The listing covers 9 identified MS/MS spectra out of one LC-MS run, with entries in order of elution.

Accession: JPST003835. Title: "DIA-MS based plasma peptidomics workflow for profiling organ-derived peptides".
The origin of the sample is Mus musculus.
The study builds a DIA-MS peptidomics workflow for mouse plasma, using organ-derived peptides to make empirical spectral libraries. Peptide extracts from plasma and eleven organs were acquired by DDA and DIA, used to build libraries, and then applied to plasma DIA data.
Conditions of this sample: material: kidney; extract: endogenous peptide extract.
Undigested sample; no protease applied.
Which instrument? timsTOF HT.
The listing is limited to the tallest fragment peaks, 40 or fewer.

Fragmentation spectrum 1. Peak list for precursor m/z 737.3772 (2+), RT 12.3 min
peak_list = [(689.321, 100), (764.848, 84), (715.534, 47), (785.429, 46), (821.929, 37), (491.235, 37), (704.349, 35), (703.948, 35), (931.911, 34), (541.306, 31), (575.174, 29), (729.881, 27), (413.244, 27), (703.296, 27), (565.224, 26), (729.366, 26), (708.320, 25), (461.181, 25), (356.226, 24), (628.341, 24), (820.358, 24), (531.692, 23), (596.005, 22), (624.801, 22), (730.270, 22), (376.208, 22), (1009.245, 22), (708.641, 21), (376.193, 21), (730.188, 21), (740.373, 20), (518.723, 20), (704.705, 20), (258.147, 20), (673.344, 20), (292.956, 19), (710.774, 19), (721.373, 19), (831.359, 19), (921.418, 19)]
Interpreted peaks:
376.19 → y3 +RNS
689.32 → y6 +PSE
820.36 → y7 +M
356.23 → b3 +KLN
413.24 → b4 +G
541.31 → b5 +Q
785.43 → b7 +LM
Potential peptides:
#1 KLNGQLMPSERNS	very strong, 99%
Mods: none | Elemental formula: C60H104N20O21S | Error: -0.5 ppm | Species: Mus musculus

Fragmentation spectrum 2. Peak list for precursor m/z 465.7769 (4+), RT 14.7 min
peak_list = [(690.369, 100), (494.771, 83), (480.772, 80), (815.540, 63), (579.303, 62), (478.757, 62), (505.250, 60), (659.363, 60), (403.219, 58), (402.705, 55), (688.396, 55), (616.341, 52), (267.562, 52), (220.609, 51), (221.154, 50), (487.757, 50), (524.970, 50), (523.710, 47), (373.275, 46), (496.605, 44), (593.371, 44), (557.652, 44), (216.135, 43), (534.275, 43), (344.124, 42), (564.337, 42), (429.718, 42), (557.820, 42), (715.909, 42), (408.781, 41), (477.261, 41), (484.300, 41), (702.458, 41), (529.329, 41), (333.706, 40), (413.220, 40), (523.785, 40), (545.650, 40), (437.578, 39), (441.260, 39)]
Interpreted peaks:
373.28 → y3 +LLK
702.46 → y6 +SKN
815.54 → y7 +L
593.37 → y11^2+
441.26 → b4
487.76 → b9^2+
496.61 → b14^3+
478.76 → b9-18^2+
Potential peptides:
#1 GINRAYGKNALSKNLLK	strong, 90%
Mods: none | Elemental formula: C82H142N26O23 | Error: +2.4 ppm | Species: Mus musculus

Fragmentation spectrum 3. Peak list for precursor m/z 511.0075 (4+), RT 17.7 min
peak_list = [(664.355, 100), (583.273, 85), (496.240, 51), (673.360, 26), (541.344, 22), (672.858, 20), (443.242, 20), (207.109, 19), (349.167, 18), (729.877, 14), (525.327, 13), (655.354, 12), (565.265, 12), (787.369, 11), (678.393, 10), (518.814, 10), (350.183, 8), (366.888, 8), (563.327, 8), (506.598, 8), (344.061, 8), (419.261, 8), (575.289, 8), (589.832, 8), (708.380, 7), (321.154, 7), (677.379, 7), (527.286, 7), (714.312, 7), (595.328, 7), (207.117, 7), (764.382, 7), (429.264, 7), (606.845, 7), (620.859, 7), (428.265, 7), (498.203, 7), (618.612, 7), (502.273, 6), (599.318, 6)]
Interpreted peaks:
349.17 → y3 +SKD
496.24 → y4 +F
583.27 → y5 +S
714.31 → y6 +M
428.27 → b4
541.34 → b5 +I
563.33 → b10^2+
606.85 → b11^2+ +S
664.36 → b12^2+ +D
443.24 → b12^3+
729.88 → b13^2+ +M
565.27 → y5-18
655.35 → b12-18^2+
764.38 → b14-18^2+
Potential peptides:
#1 NGKKIPKVEMSDMSFSKD	strong, 90%
Mods: none | Elemental formula: C87H145N23O29S2 | Error: -0.5 ppm | Species: Mus musculus

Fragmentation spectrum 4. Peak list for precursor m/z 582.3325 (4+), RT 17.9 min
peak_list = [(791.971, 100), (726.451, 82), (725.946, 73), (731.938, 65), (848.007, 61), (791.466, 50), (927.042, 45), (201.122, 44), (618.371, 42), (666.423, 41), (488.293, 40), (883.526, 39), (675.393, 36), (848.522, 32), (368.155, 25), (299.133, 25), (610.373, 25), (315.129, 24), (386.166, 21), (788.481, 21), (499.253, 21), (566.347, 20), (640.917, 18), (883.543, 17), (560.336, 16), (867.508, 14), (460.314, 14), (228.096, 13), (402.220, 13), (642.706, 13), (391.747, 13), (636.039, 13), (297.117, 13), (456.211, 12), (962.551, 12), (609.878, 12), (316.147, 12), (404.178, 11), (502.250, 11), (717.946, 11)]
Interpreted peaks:
460.31 → y4
391.75 → y7^2+ +HGK
725.95 → y14^2+
791.47 → y15^2+ +M
848.01 → y16^2+ +I
883.53 → y17^2+ +A
927.04 → y18^2+ +S
316.15 → b3 +DLS
456.21 → b5-18
201.12 → a2
726.45 → y14^2+ isotope
Potential peptides:
#1 DLSSASAIMGNAKVKAHGKKVIT	strong, 90%
Mods: none | Elemental formula: C100H176N30O31S | Error: +7.3 ppm

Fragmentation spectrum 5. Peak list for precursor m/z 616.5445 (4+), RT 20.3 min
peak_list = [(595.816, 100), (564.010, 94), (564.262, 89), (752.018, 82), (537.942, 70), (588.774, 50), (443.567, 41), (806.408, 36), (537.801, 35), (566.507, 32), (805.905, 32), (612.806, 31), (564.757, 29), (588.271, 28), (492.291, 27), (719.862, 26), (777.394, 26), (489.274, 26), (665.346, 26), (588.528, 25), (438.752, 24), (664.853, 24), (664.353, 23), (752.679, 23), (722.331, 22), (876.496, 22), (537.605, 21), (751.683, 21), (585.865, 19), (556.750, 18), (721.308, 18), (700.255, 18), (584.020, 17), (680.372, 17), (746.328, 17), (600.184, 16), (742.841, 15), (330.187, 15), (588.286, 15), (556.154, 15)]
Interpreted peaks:
595.82 → y10^2+
664.35 → y11^2+ +H
777.39 → y13^2+ +PE
805.91 → y14^2+ +G
537.61 → y14^3+
751.68 → y20^3+
564.01 → y20^4+
722.33 → b7
719.86 → y12-18^2+
330.19 → b3-18
564.26 → y20^4+ isotope
664.85 → y11^2+ isotope
806.41 → y14^2+ isotope
Potential peptides:
#1 LPHGMEGMGPEHSSARPERFLQ	strong, 90%
Mods: none | Elemental formula: C105H163N33O32S2 | Error: -3.8 ppm

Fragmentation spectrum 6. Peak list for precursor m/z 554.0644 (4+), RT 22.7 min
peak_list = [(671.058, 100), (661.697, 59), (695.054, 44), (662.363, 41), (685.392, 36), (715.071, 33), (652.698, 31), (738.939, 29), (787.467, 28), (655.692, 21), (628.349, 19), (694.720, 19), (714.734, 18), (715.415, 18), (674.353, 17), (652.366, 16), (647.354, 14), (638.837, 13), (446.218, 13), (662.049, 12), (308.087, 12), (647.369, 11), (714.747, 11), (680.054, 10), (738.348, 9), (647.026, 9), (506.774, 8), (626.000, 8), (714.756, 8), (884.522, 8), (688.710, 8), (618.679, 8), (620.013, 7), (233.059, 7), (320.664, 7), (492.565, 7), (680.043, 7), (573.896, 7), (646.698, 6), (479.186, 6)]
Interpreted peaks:
738.94 → y15^2+
787.47 → y16^2+ +P
884.52 → y18^2+ +PP
671.06 → y20^3+ +SR
714.73 → y21^3+ +M
446.22 → b4
320.66 → b6^2+ +PP
638.84 → b13^2+
674.35 → b14^2+ +A
661.70 → b20^3+
694.72 → b21^3+ +V
695.05 → b21^3+ isotope
715.07 → y21^3+ isotope
Potential peptides:
#1 AMSRPPPPRAASGAPLRPATVL	strong, 90%
Mods: none | Elemental formula: C97H165N31O26S | Error: +1.0 ppm | Species: Mus musculus

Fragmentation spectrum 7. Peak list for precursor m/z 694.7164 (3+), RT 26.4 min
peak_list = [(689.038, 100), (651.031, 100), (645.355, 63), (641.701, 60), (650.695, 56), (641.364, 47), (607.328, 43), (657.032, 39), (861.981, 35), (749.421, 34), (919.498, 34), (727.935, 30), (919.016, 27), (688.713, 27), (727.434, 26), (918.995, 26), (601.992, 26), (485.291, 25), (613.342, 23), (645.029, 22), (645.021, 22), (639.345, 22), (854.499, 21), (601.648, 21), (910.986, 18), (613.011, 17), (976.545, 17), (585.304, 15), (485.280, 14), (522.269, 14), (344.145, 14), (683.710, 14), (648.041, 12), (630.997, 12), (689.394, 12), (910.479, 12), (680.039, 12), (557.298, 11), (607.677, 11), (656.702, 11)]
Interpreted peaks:
585.30 → y5
727.43 → y12^2+
657.03 → y17^3+
344.15 → b3 +(+42.01)-AET
749.42 → b13^2+
861.98 → b15^2+ +PQ
919.00 → b16^2+ +N
976.55 → y17-17^2+
910.48 → b16-17^2+
688.71 → parent-18^3+
689.04 → parent-17^3+
727.94 → y12^2+ isotope
910.99 → b16-17^2+ isotope
919.50 → b16^2+ isotope
Potential peptides:
#1 (+42.01)-AETVADTRRLITKPQNLN	strong, 90%
Mods: acetylation on the N-terminus | Elemental formula: C88H152N28O30 | Error: +2.1 ppm | Species: Mus musculus

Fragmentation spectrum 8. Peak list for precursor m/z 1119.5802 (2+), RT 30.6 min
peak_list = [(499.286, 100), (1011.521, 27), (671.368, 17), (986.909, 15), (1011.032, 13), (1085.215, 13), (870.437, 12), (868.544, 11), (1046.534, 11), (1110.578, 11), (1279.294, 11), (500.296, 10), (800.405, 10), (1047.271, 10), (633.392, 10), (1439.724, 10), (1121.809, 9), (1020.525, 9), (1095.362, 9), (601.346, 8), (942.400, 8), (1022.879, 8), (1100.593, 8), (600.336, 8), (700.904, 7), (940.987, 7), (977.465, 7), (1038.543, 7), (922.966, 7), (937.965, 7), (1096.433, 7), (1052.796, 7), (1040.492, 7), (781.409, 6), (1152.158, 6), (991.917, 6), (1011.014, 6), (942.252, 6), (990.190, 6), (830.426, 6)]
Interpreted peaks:
499.29 → y5
600.34 → y6 +T
671.37 → y7 +A
800.41 → y8 +E
1020.53 → y20^2+
781.41 → b8
1038.54 → b10 +EK
870.44 → b17^2+
1011.03 → b20^2+ +PAL
1046.53 → b21^2+ +A
1439.72 → y14-18
1011.52 → y20-18^2+
1110.58 → parent-18^2+
Potential peptides:
#1 TPPVGEVTEKDITAEATPALAQ	strong, 90%
Mods: none | Elemental formula: C97H160N24O36 | Error: +1.4 ppm | Species: Mus musculus

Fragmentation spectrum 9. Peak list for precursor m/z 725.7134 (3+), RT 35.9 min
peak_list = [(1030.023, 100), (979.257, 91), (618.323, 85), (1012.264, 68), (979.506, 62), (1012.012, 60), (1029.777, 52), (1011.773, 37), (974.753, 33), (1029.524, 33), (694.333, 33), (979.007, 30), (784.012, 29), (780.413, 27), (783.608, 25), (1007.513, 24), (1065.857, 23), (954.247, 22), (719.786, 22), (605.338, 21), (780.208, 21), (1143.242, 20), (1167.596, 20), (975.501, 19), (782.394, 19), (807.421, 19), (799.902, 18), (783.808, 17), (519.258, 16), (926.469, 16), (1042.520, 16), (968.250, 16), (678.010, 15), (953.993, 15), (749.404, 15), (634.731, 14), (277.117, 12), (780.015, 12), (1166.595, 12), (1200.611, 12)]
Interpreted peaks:
694.33 → y6
807.42 → y7 +I
780.41 → y14^2+
1029.52 → b9
979.01 → b17^2+
926.47 → b16-18^2+
979.51 → b17^2+ isotope
Potential peptides:
#1 QLSRMIENGPKNIYPQSTV	strong, 90%
Mods: none | Elemental formula: C94H155N27O30S | Error: +1.4 ppm | Species: Mus musculus